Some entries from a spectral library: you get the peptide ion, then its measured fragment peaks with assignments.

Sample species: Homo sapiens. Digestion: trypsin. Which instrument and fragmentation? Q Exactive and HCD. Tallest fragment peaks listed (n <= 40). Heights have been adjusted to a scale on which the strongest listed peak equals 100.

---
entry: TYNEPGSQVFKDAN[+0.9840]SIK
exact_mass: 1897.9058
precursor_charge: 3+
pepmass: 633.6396
ions:
  110.071: 13.8
  120.080: 6.8  # imm. F
  129.102: 28.2  # y1-18
  130.086: 12.3  # y1-17
  136.075: 37.8  # imm. Y
  147.112: 20.2  # y1
  155.081: 6.5  # PG internal
  173.128: 3.4
  174.091: 4.0
  175.118: 8.8
  192.101: 7.1
  193.096: 5.0
  199.071: 3.7
  216.097: 11.3  # SQ internal
  226.081: 6.4  # NE-18 internal
  237.122: 100.0  # a2
  242.112: 3.9  # PGS internal
  244.092: 9.9  # NE internal
  260.196: 4.3  # y2
  265.117: 26.2  # b2
  278.113: 3.9  # YN internal
  347.228: 10.1  # y3
  370.171: 7.5  # PGSQ internal
  379.159: 5.9  # b3
  462.254: 6.0  # y4
  469.240: 4.4  # PGSQV internal
  508.202: 9.4  # b4
  533.291: 8.3  # y5
  627.967: 9.2  # p-17^3+
  647.833: 4.0  # y12^2+
  648.322: 7.0  # y6
  696.360: 61.8  # y13^2+
  751.876: 4.1  # y14-18^2+
  752.378: 4.3  # y14-18^2+ isotope
  760.881: 9.8  # y14^2+
  776.416: 4.2  # y7
  809.388: 4.5  # y15-17^2+
  817.902: 63.0  # y15^2+
  923.480: 7.8  # y8
  1022.549: 3.7  # y9
Estimated confidence: very high

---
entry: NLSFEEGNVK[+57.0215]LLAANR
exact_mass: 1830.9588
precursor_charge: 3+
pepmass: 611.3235
ions:
  120.080: 13.6  # imm. F
  129.102: 3.7
  136.075: 3.9
  141.102: 8.3
  155.117: 7.5
  158.092: 5.0  # y1-17
  167.081: 7.0
  175.118: 9.7  # y1
  183.112: 9.3
  185.091: 9.7
  186.123: 4.2
  200.139: 68.9  # a2
  207.112: 10.9  # SF-28 internal
  211.107: 4.8  # b2-17
  215.113: 3.7
  228.133: 38.0  # b2
  235.107: 4.8  # SF internal
  280.165: 8.1
  297.155: 4.2  # b3-18
  298.175: 9.3
  314.181: 3.8
  315.164: 5.7  # b3
  360.199: 4.4  # y3
  397.244: 5.0
  431.234: 9.2  # y4
  544.318: 9.5  # y5
  556.828: 6.0  # y10^2+
  558.297: 5.3
  568.345: 6.3
  605.322: 9.1  # p-18^3+
  605.653: 11.9  # p-17^3+
  621.350: 7.2  # y11^2+
  657.402: 11.4  # y6
  685.870: 14.1  # y12^2+
  759.405: 27.4  # y13^2+
  794.416: 4.8
  802.920: 100.0  # y14^2+
  842.517: 8.6  # y7
  864.453: 8.8
  1112.651: 4.0  # y10
Estimated confidence: high